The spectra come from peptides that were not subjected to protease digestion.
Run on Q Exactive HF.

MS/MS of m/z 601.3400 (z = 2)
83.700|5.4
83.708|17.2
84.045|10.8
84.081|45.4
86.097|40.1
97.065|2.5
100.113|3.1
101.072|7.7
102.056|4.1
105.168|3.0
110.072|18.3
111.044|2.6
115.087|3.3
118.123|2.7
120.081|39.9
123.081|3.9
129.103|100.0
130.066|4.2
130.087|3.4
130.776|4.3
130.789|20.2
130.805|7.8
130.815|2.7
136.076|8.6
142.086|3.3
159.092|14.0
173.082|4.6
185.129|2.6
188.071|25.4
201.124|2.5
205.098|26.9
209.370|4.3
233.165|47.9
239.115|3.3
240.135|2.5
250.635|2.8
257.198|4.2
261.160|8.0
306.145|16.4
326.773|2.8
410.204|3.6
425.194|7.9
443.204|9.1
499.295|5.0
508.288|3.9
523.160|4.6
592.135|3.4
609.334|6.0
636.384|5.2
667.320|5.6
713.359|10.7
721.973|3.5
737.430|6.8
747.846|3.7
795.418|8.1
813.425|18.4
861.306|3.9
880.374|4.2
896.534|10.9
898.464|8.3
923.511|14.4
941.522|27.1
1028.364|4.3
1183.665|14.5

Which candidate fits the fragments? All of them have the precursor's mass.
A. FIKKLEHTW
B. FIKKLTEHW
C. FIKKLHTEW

The peptide is FIKKLEHTW (A).

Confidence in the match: very strong
Peak labels:
ion	m/z
y(1)	205.098
y(2)	306.145
y(3)	443.204
y(6)	813.425
y(7)	941.522
b(2)	261.160
b(7)	896.534
b(8)++	499.295
y(3)-H2O	425.194
y(5)-H2O	667.320
y(6)-H2O	795.418
y(7)-H2O	923.511
a(2)	233.165
internal-HT	239.115
internal-KK	257.198
internal-KLEH	508.288
immonium E-H2O	84.045
immonium K-NH3	84.081
immonium L/I	86.097
immonium E	102.056
immonium H	110.072
immonium F	120.081
immonium W	159.092